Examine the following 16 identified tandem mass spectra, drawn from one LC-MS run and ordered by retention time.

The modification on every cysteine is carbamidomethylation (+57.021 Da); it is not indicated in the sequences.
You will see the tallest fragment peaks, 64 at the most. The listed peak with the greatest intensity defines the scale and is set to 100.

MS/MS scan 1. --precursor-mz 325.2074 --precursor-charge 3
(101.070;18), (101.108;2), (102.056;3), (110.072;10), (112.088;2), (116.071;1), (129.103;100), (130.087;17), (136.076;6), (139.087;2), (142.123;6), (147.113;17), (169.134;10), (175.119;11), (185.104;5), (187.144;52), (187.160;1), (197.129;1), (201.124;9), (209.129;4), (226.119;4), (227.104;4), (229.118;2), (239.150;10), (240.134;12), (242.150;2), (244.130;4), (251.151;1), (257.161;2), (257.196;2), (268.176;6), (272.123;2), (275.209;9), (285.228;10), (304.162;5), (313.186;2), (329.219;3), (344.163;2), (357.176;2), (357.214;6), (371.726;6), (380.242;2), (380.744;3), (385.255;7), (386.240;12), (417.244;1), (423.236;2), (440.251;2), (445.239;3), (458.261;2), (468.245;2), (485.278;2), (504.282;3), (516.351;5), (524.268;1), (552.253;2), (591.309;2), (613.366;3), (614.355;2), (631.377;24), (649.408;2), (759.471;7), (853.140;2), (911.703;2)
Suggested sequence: TIKDIQKK - confident, 99%
Fragment matches:
147.11,y1
275.21,y2
516.35,y4
631.38,y5
759.47,y6
380.24,y6++
458.26,b4
129.10,y1-H2O
130.09,y1-NH3
257.20,y2-H2O
385.26,y3-H2O
386.24,y3-NH3
613.37,y5-H2O
614.36,y5-NH3
371.73,y6-NH3++
197.13,b2-H2O
440.25,b4-H2O
187.14,a2
357.18,internal-DIQ
357.21,internal-IKD
101.07,imm(Q)
101.11,imm(K)

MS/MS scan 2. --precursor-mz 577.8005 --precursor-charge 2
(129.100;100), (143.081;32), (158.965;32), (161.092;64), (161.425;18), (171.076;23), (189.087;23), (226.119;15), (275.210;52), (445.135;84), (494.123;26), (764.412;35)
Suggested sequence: TSTTSSLSDKK - probable, 90%
Fragment matches:
275.21,y2
764.41,y7
189.09,b2
171.08,b2-H2O
161.09,a2

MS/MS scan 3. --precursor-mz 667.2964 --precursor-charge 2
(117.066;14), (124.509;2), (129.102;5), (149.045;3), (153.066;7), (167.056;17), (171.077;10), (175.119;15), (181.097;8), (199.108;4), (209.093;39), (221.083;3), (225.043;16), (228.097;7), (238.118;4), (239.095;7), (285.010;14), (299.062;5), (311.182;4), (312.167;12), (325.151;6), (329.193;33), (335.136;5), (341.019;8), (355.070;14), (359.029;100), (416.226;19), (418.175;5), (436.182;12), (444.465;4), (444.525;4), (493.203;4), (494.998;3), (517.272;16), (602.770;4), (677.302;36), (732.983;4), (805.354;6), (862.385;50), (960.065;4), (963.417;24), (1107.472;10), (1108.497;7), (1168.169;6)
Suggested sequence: EPGSTGQCTSPGR - confident, 99%
Fragment matches:
175.12,y1
329.19,y3
416.23,y4
517.27,y5
677.30,y6
805.35,y7
862.39,y8
963.42,y9
1107.47,y11
602.77,y12++
311.18,y3-H2O
312.17,y3-NH3
209.09,b2-H2O
199.11,a2

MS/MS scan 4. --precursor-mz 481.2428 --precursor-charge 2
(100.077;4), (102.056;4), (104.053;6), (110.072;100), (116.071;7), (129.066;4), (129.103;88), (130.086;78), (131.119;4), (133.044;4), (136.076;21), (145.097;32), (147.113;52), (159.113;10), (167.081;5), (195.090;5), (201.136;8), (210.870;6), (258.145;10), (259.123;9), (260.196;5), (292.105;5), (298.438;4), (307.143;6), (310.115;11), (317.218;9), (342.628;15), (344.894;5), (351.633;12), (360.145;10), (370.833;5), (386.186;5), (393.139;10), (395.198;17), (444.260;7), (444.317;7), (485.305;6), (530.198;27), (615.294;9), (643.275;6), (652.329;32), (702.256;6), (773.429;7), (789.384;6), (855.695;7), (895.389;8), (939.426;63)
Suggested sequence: TAHGDYGIK - confident, 99%
Fragment matches:
147.11,y1
260.20,y2
317.22,y3
652.33,y6
789.38,y7
395.20,y7++
129.10,y1-H2O
130.09,y1-NH3
145.10,a2
310.12,internal-HGD
393.14,internal-GDYG
110.07,imm(H)
136.08,imm(Y)

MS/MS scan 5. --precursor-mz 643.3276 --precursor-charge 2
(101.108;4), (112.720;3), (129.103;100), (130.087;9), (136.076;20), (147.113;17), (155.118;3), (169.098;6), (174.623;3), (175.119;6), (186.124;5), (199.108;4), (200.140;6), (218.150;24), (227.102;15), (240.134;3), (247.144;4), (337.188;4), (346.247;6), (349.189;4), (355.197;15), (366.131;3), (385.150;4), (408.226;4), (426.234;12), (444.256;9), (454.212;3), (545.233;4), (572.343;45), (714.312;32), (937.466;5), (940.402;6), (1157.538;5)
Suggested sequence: KGYSYDPEKAK - confident, 99%
Fragment matches:
147.11,y1
218.15,y2
346.25,y3
572.34,y5
937.47,y8
1157.54,y10
186.12,b2
349.19,b3
714.31,b6
940.40,b8
129.10,y1-H2O
130.09,y1-NH3
200.14,y2-H2O
169.10,b2-NH3
101.11,a1
199.11,internal-PE-CO
227.10,internal-PE
337.19,internal-PEK-H2O
355.20,internal-PEK
366.13,internal-SYD
426.23,internal-PEKA
136.08,imm(Y)

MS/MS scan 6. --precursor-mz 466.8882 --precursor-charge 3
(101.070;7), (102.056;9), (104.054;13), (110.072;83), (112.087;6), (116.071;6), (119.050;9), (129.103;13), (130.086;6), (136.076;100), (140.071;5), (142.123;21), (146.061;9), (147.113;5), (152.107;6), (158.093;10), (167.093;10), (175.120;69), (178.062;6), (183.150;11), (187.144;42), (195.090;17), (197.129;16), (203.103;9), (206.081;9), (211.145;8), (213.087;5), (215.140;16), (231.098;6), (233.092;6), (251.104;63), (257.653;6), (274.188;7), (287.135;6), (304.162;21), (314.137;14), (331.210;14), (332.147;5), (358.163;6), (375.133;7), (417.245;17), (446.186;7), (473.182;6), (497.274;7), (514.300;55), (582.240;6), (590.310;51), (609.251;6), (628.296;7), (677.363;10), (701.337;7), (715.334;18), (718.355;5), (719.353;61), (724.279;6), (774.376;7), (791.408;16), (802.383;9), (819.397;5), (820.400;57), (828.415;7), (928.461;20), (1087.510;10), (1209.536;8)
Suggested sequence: NPEETLSCHGVR - confident, 99%
Fragment matches:
175.12,y1
274.19,y2
331.21,y3
628.30,y5
715.33,y6
828.42,y7
158.09,y1-NH3
102.06,imm(E)
110.07,imm(H)
112.09,imm(R-NH3)
Apparently also in the isolation window: DYGHHNYPLER, 3+, precursor 467.55. Ions: y2 304.16, y3 417.25, b4 473.18, y4 514.30, y5 677.36, b6 724.28, y6 791.41, y7 928.46

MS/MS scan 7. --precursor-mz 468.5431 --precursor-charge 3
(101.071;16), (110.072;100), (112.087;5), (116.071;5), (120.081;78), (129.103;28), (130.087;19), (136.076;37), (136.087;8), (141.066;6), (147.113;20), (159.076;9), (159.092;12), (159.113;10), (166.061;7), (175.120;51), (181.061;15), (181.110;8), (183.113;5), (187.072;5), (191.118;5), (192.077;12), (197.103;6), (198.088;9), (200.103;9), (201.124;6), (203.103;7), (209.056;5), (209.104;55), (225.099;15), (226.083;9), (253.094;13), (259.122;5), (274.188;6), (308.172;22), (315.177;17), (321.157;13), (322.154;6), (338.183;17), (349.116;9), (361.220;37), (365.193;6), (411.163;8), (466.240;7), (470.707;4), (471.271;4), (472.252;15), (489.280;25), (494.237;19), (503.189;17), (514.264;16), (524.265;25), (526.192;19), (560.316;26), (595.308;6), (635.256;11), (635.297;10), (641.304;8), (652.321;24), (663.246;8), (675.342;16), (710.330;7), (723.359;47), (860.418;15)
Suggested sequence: QNADDHAQWYR - confident, 99%
Fragment matches:
175.12,y1
338.18,y2
524.27,y3
652.32,y4
723.36,y5
860.42,y6
321.16,y2-NH3
635.30,y4-NH3
225.10,b2-H2O
226.08,b2-NH3
411.16,b4-H2O
526.19,b5-H2O
663.25,b6-H2O
101.07,a1
110.07,imm(H)
112.09,imm(R-NH3)
136.08,imm(Y)
159.09,imm(W)
Apparently also in the isolation window: AHVGEFSDAQSVR, 3+, precursor 468.23. Ions: b2 209.10, y2 274.19, b3 308.17, y3 361.22, b4 365.19, y4 489.28, b5 494.24, y5 560.32, b6 641.30, y6 675.34

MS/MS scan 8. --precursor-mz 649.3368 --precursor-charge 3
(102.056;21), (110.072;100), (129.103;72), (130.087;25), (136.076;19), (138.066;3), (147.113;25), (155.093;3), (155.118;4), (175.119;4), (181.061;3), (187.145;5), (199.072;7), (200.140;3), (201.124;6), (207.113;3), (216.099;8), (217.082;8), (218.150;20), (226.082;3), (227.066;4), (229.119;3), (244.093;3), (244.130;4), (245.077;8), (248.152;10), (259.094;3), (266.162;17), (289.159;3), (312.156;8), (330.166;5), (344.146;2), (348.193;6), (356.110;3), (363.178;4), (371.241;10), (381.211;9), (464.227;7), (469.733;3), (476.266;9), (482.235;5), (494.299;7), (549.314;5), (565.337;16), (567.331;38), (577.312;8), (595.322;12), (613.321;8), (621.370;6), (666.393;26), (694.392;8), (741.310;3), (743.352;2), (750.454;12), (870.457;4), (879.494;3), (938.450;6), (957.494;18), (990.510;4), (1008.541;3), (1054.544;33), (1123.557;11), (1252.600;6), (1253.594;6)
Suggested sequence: HKDTIVEDEEGKALYAK - confident, 99%
Fragment matches:
147.11,y1
218.15,y2
381.21,y3
494.30,y4
565.34,y5
750.45,y7
879.49,y8
1008.54,y9
1123.56,y10
1252.60,y11
266.16,b2
482.24,b4
595.32,b5
694.39,b6
938.45,b8
469.73,b8++
129.10,y1-H2O
130.09,y1-NH3
200.14,y2-H2O
201.12,y2-NH3
248.15,b2-H2O
363.18,b3-H2O
464.23,b4-H2O
577.31,b5-H2O
289.16,b5-H2O++
567.33,a5
666.39,a6
199.07,internal-DT-H2O
217.08,internal-DT
227.07,internal-ED-H2O
229.12,internal-VE
244.13,internal-KD
245.08,internal-ED
259.09,internal-EE
312.16,internal-DTI-H2O
330.17,internal-DTI
344.15,internal-VED
348.19,internal-ALY
102.06,imm(E)
110.07,imm(H)
136.08,imm(Y)
1253.59,y11 iso1

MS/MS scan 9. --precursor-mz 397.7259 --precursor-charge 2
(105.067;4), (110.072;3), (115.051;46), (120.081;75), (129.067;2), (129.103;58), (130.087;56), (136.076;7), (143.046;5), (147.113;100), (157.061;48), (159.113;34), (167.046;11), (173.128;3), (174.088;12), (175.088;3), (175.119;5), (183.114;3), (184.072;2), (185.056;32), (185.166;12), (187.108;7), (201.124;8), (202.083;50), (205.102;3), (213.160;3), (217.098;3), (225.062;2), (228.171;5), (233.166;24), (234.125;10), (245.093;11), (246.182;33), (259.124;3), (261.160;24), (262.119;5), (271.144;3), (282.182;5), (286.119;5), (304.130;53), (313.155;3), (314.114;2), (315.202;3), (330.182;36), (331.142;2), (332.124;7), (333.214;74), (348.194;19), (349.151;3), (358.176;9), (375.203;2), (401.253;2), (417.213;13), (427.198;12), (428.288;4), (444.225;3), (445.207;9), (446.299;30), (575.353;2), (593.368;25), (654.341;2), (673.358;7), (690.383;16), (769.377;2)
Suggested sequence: SNFLSVK - confident, 99%
Fragment matches:
147.11,y1
246.18,y2
333.21,y3
446.30,y4
593.37,y5
202.08,b2
349.15,b3
129.10,y1-H2O
130.09,y1-NH3
228.17,y2-H2O
315.20,y3-H2O
428.29,y4-H2O
575.35,y5-H2O
690.38,y6-NH3
184.07,b2-H2O
185.06,b2-NH3
331.14,b3-H2O
332.12,b3-NH3
444.23,b4-H2O
445.21,b4-NH3
174.09,a2
159.11,internal-SV-CO
173.13,internal-LS-CO
183.11,internal-LS-H2O
187.11,internal-SV
201.12,internal-LS
233.17,internal-FL-CO
234.13,internal-NF-CO
261.16,internal-FL
262.12,internal-NF
330.18,internal-FLS-H2O
348.19,internal-FLS
375.20,internal-NFL
120.08,imm(F)

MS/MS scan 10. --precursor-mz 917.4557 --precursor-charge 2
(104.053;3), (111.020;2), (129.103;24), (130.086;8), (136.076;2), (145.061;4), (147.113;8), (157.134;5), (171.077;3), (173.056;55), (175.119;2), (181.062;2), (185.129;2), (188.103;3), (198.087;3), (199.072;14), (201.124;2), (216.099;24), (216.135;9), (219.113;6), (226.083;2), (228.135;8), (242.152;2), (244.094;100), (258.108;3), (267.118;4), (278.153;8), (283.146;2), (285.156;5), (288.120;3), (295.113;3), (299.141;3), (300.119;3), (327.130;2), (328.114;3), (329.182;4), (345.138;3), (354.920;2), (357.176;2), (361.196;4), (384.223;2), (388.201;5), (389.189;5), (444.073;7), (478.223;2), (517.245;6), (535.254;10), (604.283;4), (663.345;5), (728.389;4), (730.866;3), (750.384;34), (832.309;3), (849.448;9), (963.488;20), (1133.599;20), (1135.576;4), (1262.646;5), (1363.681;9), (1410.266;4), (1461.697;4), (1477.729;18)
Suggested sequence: DGAINTEGLNVSKEQMK - confident, 99%
Fragment matches:
147.11,y1
278.15,y2
535.25,y4
663.35,y5
750.38,y6
849.45,y7
963.49,y8
1133.60,y10
1262.65,y11
1363.68,y12
1477.73,y13
173.06,b2
244.09,b3
357.18,b4
129.10,y1-H2O
130.09,y1-NH3
388.20,y3-H2O
389.19,y3-NH3
517.25,y4-H2O
730.87,y13-NH3++
226.08,b3-H2O
145.06,a2
216.10,a3
329.18,a4
157.13,internal-AI-CO
185.13,internal-AI
216.14,internal-SK
228.14,internal-IN
258.11,internal-EQ
285.16,internal-GLN
288.12,internal-TEG
327.13,internal-NTE-H2O
345.14,internal-NTE
384.22,internal-GLNV
104.05,imm(M)

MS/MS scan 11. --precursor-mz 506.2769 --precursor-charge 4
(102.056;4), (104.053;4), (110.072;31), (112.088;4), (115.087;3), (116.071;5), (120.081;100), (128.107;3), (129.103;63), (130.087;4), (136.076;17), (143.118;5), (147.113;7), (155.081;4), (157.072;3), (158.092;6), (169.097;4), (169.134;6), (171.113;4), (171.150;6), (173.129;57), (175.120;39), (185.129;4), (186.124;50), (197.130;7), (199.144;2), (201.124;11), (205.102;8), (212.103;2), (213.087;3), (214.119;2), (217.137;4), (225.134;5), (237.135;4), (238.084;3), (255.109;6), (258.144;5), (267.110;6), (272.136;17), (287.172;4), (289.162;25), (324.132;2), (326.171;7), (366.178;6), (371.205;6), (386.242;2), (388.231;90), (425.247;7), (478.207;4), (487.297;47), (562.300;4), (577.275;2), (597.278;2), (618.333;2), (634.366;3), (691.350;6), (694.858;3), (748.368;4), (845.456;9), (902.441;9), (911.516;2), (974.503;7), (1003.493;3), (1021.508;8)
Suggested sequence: SLGKTPVEVHEGPGFVVNR - confident, 99%
Fragment matches:
175.12,y1
289.16,y2
388.23,y3
634.37,y5
845.46,y8
974.50,y9
201.12,b2
258.14,b3
386.24,b4
487.30,b5
911.52,b9
694.86,b14++
158.09,y1-NH3
272.14,y2-NH3
371.21,y3-NH3
173.13,a2
143.12,internal-LG-CO
155.08,internal-GP
169.13,internal-PV-CO
171.11,internal-LG
171.15,internal-VV-CO
186.12,internal-GK
197.13,internal-PV
199.14,internal-VV
212.10,internal-GPG
214.12,internal-VN
237.14,internal-VH
267.11,internal-HE
287.17,internal-GKT
324.13,internal-HEG
326.17,internal-PVE
366.18,internal-EVH
562.30,internal-PVEVH
102.06,imm(E)
110.07,imm(H)
112.09,imm(R-NH3)
120.08,imm(F)

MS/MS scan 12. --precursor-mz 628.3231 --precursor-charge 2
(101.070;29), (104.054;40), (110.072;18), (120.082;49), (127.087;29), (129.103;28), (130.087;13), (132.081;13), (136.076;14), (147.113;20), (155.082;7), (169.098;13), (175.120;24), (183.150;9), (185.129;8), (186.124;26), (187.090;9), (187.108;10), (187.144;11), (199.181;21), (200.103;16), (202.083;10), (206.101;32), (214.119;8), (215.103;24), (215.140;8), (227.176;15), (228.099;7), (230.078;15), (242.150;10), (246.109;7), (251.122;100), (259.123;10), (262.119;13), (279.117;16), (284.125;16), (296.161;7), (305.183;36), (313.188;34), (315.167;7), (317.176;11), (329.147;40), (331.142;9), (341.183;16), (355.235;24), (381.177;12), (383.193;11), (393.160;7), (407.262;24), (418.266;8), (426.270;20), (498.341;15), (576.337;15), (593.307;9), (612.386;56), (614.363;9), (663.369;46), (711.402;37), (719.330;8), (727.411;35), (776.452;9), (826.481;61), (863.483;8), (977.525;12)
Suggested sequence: MFNSISGTLTGK - confident, 99%
Fragment matches:
147.11,y1
305.18,y3
418.27,y4
576.34,y6
663.37,y7
776.45,y8
863.48,y9
977.53,y10
279.12,b2
393.16,b3
129.10,y1-H2O
130.09,y1-NH3
186.12,y2-H2O
187.11,y2-NH3
251.12,a2
228.10,internal-SGT-H2O
246.11,internal-SGT
315.17,internal-NSI
104.05,imm(M)
120.08,imm(F)

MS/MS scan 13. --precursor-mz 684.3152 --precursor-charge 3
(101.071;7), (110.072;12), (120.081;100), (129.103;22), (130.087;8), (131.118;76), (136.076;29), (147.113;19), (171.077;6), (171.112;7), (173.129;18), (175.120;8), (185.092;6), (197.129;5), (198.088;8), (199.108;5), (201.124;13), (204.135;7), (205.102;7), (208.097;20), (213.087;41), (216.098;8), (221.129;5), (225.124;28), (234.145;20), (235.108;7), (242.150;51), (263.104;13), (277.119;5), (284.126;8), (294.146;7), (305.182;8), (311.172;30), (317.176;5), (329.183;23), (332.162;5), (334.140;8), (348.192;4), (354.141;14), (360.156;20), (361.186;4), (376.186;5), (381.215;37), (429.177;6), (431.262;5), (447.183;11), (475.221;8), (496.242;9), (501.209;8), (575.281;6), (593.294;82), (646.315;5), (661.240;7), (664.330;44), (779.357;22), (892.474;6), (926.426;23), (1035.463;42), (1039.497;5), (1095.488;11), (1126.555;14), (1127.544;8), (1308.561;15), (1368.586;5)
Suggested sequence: SEHFCYTSFPTFELTGK - probable, 90%
Fragment matches:
147.11,y1
204.14,y2
305.18,y3
892.47,y8
354.14,b3
501.21,b4
661.24,b5
129.10,y1-H2O
130.09,y1-NH3
201.12,y4-NH3++
332.16,internal-SFP
475.22,internal-PTFE
110.07,imm(H)
120.08,imm(F)
136.08,imm(Y)
Apparently also in the isolation window: LQSLFDAPDFSK, 2+, precursor 684.35. Ions: y2 234.15, b2 242.15, b3 329.18, y3 381.22, y4 496.24, y5 593.29, y6 664.33, y7 779.36, y8 926.43

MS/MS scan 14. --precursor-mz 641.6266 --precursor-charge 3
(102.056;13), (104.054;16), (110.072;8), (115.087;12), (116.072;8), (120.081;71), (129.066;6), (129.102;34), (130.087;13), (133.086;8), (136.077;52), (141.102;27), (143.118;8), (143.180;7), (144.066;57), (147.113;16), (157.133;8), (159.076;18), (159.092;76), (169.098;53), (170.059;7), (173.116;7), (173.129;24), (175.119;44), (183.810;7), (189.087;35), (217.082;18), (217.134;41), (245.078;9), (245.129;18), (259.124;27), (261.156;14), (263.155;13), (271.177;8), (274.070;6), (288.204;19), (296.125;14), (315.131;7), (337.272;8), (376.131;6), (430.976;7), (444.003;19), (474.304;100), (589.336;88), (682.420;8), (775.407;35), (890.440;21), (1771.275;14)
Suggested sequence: DTPFPAMSADDWDSVLR - probable, 90%
Fragment matches:
175.12,y1
288.20,y2
474.30,y4
589.34,y5
775.41,y6
890.44,y7
217.08,b2
271.18,y2-NH3
296.13,b3-H2O
189.09,a2
141.10,internal-PA-CO
159.08,internal-SA
169.10,internal-PA
217.13,internal-PF-CO
245.13,internal-PF
104.05,imm(M)
120.08,imm(F)
159.09,imm(W)

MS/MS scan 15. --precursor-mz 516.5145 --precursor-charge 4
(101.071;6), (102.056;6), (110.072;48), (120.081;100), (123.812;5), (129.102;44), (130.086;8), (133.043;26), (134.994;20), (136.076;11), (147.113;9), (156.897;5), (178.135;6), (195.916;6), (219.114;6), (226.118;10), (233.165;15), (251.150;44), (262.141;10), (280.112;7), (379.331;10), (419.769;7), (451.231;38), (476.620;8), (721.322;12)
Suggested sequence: HLAEICFLEQAFVKDDK - probable, 90%
Fragment matches:
147.11,y1
262.14,y2
251.15,b2
451.23,b4
226.12,b4++
129.10,y1-H2O
130.09,y1-NH3
219.11,internal-AF
101.07,imm(Q)
102.06,imm(E)
110.07,imm(H)
120.08,imm(F)
133.04,imm(C(cam))

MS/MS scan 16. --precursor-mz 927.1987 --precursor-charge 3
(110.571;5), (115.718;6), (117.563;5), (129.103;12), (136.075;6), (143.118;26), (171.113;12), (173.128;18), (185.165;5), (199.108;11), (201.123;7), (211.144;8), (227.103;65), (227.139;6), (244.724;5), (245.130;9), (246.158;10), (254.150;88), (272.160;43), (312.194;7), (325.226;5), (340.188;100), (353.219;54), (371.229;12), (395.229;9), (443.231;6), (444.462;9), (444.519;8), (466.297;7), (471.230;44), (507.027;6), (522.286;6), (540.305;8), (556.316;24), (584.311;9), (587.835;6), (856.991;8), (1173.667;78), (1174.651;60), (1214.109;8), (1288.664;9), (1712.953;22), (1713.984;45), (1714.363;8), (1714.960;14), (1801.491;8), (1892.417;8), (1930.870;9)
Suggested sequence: GITVLPEIMIPLTIDPKEFAILEAR - probable, 90%
Fragment matches:
246.16,y2
1173.67,y10
1288.66,y11
1712.95,y15
856.99,y15++
171.11,b2
272.16,b3
371.23,b4
254.15,b3-H2O
353.22,b4-H2O
466.30,b5-H2O
143.12,a2
312.19,internal-PLT
340.19,internal-LPE
471.23,internal-PEIM
540.31,internal-PLTID
584.31,internal-PEIMI

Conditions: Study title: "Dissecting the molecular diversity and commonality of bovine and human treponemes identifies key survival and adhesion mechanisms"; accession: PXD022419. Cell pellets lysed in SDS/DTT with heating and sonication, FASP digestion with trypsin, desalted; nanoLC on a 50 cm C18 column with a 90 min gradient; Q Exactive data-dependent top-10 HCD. Sample conditions: material: cell pellet. Protein digestion was performed with trypsin. The spectra were recorded on Q Exactive.